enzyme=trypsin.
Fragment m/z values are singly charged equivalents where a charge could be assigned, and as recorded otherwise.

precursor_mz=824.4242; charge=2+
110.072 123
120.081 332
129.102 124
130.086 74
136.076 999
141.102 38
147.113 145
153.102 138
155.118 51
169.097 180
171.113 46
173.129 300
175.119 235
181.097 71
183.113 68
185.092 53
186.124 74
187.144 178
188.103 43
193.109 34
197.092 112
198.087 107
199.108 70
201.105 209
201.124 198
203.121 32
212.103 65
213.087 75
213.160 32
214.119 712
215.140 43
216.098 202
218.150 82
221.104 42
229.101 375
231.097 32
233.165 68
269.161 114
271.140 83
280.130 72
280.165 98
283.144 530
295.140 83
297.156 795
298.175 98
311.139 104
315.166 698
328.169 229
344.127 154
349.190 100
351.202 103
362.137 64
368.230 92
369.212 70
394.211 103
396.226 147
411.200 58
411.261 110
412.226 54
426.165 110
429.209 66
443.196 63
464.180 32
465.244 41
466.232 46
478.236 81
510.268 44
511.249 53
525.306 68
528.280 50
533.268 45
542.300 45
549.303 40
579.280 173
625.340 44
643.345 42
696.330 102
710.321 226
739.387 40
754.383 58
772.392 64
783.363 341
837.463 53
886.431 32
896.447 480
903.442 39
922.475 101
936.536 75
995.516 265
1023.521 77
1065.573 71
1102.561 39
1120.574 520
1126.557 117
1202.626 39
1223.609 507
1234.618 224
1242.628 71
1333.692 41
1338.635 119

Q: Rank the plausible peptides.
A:
1. VNTVNPTVIMTEMAK, probability 99%

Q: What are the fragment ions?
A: 129.102 (y1-H2O+), 130.086 (y1-NH3+), 147.113 (y1+), 186.124 (a2+), 197.092 (b2-NH3+), 201.124 (y2-NH3+), 214.119 (b2+), 218.150 (y2+), 280.165 (internal-PTV-H2O), 297.156 (b3-H2O+), 298.175 (internal-PTV), 315.166 (b3+), 344.127 (internal-MTE-H2O), 349.190 (y3+), 362.137 (internal-MTE), 396.226 (b4-H2O+), 411.261 (internal-PTVI), 429.209 (internal-NTVN), 478.236 (y4+), 510.268 (b5-H2O+), 511.249 (b5-NH3+), 528.280 (b5+), 542.300 (internal-PTVIM), 579.280 (y5+), 643.345 (internal-PTVIMT), 710.321 (y6+), 922.475 (y8+), 1023.521 (y9+), 1102.561 (y10-H2O+), 1120.574 (y10+), 1234.618 (y11+), 1333.692 (y12+)

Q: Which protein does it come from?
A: SFRICE_008013 (SFRICE_008013, A0A2H1WQD7, Spodoptera frugiperda), residues 174 to 188 (shared; other genes: 1).

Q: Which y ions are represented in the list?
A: y1, y2, y3, y4, y5, y6, y8, y9, y10, y11 and y12.